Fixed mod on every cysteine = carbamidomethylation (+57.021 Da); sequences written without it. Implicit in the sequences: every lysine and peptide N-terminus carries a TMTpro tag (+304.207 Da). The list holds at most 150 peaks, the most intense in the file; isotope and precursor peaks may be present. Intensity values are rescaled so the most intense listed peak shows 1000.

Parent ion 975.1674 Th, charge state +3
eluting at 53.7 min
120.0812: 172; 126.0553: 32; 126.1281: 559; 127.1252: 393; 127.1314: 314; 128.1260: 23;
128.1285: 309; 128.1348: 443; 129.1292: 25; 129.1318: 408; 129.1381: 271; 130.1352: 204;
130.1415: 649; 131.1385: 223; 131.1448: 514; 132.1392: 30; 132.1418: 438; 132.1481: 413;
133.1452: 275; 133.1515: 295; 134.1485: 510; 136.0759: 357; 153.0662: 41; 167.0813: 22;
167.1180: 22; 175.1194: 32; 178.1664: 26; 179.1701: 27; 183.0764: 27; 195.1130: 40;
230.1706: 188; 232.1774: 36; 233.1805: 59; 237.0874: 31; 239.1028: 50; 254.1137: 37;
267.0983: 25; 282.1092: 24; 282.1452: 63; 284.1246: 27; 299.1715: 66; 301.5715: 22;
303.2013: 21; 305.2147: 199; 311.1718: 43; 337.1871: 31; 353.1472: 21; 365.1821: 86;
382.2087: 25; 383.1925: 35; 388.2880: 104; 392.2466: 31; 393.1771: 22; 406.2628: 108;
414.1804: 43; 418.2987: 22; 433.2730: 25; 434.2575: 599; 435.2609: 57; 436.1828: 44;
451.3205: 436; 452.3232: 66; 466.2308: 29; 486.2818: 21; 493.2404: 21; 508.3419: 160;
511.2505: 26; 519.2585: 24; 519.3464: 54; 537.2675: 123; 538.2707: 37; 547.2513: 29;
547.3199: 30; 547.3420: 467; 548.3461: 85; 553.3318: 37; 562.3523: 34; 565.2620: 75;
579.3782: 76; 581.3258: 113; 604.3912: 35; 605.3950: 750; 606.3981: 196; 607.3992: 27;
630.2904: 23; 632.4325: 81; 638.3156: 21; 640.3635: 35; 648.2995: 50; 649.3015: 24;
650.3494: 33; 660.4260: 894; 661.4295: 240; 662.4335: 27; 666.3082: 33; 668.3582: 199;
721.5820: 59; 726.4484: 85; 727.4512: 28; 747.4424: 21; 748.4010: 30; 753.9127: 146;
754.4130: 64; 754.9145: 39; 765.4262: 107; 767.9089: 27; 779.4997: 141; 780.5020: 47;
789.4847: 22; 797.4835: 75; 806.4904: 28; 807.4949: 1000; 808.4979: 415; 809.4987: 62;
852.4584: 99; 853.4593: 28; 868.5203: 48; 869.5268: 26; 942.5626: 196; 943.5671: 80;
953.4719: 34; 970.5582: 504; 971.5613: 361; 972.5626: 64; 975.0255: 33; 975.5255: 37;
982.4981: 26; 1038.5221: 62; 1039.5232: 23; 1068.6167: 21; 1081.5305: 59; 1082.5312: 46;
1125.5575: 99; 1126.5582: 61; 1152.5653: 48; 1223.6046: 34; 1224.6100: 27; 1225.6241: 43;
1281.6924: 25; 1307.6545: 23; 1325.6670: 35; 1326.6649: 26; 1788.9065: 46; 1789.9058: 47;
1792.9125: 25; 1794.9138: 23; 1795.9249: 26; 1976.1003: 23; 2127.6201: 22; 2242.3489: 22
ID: ELLFYPPSM(+15.99)EATVSGESCPGK
Match confidence: 99%
Elemental formula: C117[13C]14H205N25[15N]4O41S2; From protein: Nodal modulator 1 (Nomo1, D3ZSA9); Organism: Rattus norvegicus; Measured neutral mass: 2922.480 Da; Order not fixed by the main ion series: P6-A11, T12-V13, G15-E16
Matched peaks:
807.4949  b4
660.4260  b3
605.3950  y3
130.1415  tag reporter
434.2575  b1
126.1281  tag reporter
131.1448  tag reporter
134.1485  tag reporter
970.5582  b5
547.3420  b2
128.1348  tag reporter
132.1418  tag reporter
451.3205  y1
808.4979  b4 M+1
132.1481  tag reporter
129.1318  tag reporter
127.1252  tag reporter
971.5613  b5 M+1
136.0759  immonium Y
127.1314  tag reporter
128.1285  tag reporter
133.1515  tag reporter
133.1452  tag reporter
129.1381  tag reporter
661.4295  b3 M+1
131.1385  tag reporter
130.1352  tag reporter
305.2147  tag ion
942.5626  a5
606.3981  y3 M+1
120.0812  immonium F
508.3419  y2
779.4997  a4
406.2628  a1
765.4262  y4
852.4584  y5
1125.5575  y8
548.3461  b2 M+1
632.4325  a3
943.5671  a5 M+1
452.3232  y1 M+1
972.5626  b5 M+2
282.1452  internal PPS
1038.5221  y7
809.4987  b4 M+2
1126.5582  y8 M+1
435.2609  b1 M+1
519.3464  a2
780.5020  a4 M+1
195.1130  internal PP
1325.6670  y10
132.1392  tag reporter
748.4010  y4-NH3
853.4593  y5 M+1
662.4335  b3 M+2
607.3992  y3 M+2
511.2505  y7-NH3^2
1326.6649  y10 M+1
129.1292  tag reporter
128.1260  tag reporter
1307.6545  y10-H2O
1039.5232  y7 M+1
167.1180  internal PP-CO
789.4847  b4-H2O
303.2013  y3^2

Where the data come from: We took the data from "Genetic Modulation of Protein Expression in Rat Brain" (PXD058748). The sample was sourced from Rattus norvegicus. Proteolysis was carried out with trypsin. MS/MS on Orbitrap Fusion, fragmentation by HCD.